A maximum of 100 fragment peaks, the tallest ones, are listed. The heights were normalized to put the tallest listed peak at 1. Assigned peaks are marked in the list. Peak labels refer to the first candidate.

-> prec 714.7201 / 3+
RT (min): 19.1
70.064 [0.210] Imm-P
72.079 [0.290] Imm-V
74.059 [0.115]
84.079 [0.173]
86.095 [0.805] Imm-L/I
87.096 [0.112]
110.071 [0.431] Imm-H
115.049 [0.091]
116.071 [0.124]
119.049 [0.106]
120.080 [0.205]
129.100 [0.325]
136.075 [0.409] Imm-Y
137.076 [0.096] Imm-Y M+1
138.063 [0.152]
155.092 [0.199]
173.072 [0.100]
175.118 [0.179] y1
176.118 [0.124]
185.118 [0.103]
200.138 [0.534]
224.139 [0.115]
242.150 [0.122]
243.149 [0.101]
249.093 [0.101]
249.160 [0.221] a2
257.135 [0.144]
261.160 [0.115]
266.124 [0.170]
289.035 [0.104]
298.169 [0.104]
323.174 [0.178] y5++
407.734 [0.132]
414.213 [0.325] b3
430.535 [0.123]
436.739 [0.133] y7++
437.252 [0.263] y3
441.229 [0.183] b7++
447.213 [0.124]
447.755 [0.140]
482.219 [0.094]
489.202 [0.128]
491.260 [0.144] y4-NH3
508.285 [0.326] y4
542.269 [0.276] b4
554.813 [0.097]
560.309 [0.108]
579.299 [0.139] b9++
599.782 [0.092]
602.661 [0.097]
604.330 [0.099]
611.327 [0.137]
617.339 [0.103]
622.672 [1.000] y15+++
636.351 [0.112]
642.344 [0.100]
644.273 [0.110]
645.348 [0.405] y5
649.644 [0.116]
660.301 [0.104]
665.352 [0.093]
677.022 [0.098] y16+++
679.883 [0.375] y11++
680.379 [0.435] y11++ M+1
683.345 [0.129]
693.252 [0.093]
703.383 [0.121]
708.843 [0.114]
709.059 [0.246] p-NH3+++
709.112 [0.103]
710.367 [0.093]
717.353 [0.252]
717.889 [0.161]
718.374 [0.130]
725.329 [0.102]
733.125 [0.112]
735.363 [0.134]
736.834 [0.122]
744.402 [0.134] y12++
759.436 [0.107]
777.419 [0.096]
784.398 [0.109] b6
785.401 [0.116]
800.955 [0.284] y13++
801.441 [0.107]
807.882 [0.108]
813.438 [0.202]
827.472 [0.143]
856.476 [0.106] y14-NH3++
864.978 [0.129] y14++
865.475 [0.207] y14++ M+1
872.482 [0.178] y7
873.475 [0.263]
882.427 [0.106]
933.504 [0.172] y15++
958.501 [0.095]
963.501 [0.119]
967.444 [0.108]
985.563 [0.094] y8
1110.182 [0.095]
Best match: LYHQLEPLYLNLHAYVR (firm)
PTMs: none; Formula: C102H152N26O25; Monoisotopic mass: 2141.1422 Da; Stretches of unproven order: L8-Y9, N11-L12, Y15-V16

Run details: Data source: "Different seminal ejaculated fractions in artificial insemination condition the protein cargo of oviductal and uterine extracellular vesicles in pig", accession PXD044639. Taxonomy: Sus scrofa domesticus. Sample conditions: strain: Large White x Landrace crossbred sows; time: day 6 after onset of estrus or insemination; method: Agilent 6550 Q-TOF, reversed-phase C18, positive ESI, auto MS/MS. Proteolysis: trypsin. The fragments were produced by CID.